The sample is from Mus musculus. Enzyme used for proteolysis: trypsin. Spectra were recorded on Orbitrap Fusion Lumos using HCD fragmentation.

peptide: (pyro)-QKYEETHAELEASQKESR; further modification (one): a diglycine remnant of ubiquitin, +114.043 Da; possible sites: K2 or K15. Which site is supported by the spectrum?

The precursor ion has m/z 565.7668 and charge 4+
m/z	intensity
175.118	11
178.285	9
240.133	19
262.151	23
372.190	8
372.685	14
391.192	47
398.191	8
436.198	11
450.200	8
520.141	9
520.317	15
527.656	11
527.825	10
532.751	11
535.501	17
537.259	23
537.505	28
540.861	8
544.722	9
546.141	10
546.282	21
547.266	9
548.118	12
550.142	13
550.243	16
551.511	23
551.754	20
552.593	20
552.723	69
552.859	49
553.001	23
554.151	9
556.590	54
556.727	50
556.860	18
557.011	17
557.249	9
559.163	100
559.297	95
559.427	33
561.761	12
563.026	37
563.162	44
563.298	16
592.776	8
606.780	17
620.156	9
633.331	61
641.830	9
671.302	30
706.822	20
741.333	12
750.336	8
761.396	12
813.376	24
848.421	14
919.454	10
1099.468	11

For y4 at 633.331, b11²⁺ at 671.302 and b12²⁺ at 706.822, K15 gives a match and placement on K2 gives none. The site is K15: (pyro)-QKYEETHAELEASQK(gg)ESR.

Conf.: 99%
Peaks accounted for: y4 at 633.331 | y3 at 391.192 | b11²⁺ at 671.302 | y2 at 262.151 | b12²⁺ at 706.822 | b2 at 240.133 | b10²⁺ at 606.780 | b9²⁺ at 550.243 | y6 at 848.421 | y5-NH3²⁺ at 372.685 | b13-H2O²⁺ at 741.333 | y5 at 761.396 | b9 at 1099.468 | y1 at 175.118 | y7 at 919.454 | b13²⁺ at 750.336 | y5-H2O²⁺ at 372.190 | b7²⁺ at 450.200